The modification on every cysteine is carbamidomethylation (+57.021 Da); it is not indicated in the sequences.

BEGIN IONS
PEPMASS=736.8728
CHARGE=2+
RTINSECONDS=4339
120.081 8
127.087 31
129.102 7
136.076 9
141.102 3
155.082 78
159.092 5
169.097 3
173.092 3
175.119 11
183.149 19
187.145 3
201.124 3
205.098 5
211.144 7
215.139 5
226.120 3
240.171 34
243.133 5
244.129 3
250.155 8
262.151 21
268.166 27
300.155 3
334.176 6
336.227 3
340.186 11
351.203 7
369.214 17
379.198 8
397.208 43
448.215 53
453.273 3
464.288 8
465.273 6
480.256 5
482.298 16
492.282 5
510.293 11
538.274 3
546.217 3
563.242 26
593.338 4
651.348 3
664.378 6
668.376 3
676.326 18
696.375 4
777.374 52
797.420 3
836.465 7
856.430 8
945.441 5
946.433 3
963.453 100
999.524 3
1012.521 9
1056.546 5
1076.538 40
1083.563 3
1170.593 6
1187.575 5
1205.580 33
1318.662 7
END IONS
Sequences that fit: {"GPIEIWTIDGESR": "almost certain"}
Share of listed intensity explained: 84%; Backbone bonds with an ion: 10 of 12; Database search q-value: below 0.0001; Stretches of unproven order: G1-P2, G10-E11
Peak labels:
| m/z | ion |
|---|---|
| 127.087 | a2 |
| 155.082 | b2 |
| 159.092 | imm. W |
| 175.119 | y1 |
| 183.149 | int(PI-28) |
| 187.145 | int(TI-28) |
| 211.144 | int(PI) |
| 215.139 | int(TI) |
| 240.171 | a3 |
| 243.133 | int(IE) |
| 250.155 | b3-18 |
| 262.151 | y2 |
| 268.166 | b3 |
| 340.186 | int(PIE) |
| 369.214 | a4 |
| 379.198 | b4-18 |
| 397.208 | b4 |
| 448.215 | y4 |
| 453.273 | int(PIEI) |
| 482.298 | a5 |
| 492.282 | b5-18 |
| 510.293 | b5 |
| 546.217 | y5-17 |
| 563.242 | y5 |
| 668.376 | a6 |
| 676.326 | y6 |
| 696.375 | b6 |
| 777.374 | y7 |
| 797.420 | b7 |
| 945.441 | y8-18 |
| 946.433 | y8-17 |
| 963.453 | y8 |
| 1076.538 | y9 |
| 1187.575 | y10-18 |
| 1205.580 | y10 |
| 1318.662 | y11 |

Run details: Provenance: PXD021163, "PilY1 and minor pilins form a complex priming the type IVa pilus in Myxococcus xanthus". The sample derives from Myxococcus xanthus DK 1622. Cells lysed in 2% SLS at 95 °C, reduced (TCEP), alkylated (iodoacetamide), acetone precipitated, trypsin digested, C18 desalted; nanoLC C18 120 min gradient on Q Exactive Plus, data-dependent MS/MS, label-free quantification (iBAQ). The sample: strain: DK1622 derivative. Digestion: trypsin.